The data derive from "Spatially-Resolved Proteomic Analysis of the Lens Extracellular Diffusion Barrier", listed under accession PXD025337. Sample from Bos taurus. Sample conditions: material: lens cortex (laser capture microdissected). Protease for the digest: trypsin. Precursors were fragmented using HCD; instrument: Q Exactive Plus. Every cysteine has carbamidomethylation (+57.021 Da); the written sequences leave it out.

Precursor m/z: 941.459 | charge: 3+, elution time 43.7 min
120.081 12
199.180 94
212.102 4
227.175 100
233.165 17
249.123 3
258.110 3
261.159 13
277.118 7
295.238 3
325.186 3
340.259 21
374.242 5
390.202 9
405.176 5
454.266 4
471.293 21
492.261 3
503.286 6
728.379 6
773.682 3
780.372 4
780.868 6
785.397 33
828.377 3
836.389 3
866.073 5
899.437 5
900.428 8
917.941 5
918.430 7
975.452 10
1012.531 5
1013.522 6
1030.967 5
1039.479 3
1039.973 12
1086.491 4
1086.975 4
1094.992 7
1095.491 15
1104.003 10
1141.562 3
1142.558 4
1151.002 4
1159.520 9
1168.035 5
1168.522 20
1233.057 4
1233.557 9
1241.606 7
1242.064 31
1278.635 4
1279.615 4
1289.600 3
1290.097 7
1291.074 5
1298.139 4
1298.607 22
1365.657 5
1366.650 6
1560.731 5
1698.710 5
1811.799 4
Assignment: IIIFEQENFQGHSHELN[+0.9840]GPCPNLK, fairly high
Modifications: deamidation on N17
Chemical formula: C125H188N34O39S
Monoisotopic mass: 2821.3494 Da
Intensity explained: 89%
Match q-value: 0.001
Protein: Beta-crystallin B2 (CRYBB2, P02522)
Residues: 19-42
Neutral mass: 2821.355 Da
Fragment matches:
227.18,b2
199.18,a2
785.40,y7
1242.06,y21²⁺
1298.61,y22²⁺
471.29,y4
340.26,b3
1168.52,y20²⁺
233.17,internal IF-CO
1095.49,y19-NH3²⁺
261.16,internal IF
1039.97,y18²⁺
120.08,F immonium
975.45,y17²⁺
1104.00,y19²⁺
390.20,internal IFE
1159.52,y20-H2O²⁺
1233.56,y21-NH3²⁺
900.43,y8
277.12,internal FE
1094.99,y19-H2O²⁺
918.43,y16²⁺
1290.10,y22-NH3²⁺
780.87,y14²⁺
1013.52,y9
1366.65,y12
503.29,internal IIFE
728.38,y6
866.07,y22³⁺
405.18,internal FEQ
374.24,y3
1560.73,y14
1168.04,b20-NH3²⁺
1030.97,y18-H2O²⁺
212.10,internal PN
454.27,y4-NH3
1233.06,y21-H2O²⁺
1142.56,y10
1279.62,y11
828.38,y21³⁺
249.12,internal FE-CO
1289.60,y22-H2O²⁺
258.11,internal EQ
836.39,y15-NH3²⁺
325.19,internal PNL
1039.48,b18-NH3²⁺